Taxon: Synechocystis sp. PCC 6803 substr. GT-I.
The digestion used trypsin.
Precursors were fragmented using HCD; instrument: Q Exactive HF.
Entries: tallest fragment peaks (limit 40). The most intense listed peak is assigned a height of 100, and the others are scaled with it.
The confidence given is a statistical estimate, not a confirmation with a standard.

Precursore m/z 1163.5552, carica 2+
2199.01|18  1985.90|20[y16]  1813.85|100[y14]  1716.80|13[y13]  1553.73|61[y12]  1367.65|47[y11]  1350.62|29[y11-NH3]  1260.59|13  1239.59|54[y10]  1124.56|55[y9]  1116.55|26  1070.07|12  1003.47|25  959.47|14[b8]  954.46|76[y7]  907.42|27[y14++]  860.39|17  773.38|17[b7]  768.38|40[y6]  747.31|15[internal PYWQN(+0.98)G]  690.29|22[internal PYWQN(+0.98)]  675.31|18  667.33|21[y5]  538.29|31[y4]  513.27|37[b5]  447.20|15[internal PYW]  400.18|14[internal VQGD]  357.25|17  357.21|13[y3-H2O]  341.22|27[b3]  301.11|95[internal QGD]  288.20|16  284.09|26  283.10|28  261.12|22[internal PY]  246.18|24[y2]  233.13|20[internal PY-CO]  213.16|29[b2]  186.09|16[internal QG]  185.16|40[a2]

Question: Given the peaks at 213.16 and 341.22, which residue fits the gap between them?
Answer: A gap of 128.06 fits glutamine (Q), residue mass 128.06.

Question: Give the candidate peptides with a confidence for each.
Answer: LVQGDPYWQN(+0.98)GIWTEYEVK, 0.99

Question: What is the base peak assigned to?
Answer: mz=1813.85; ion=y14; description=the last 14 residues (PYWQNGIWTEYEVK), charge 1+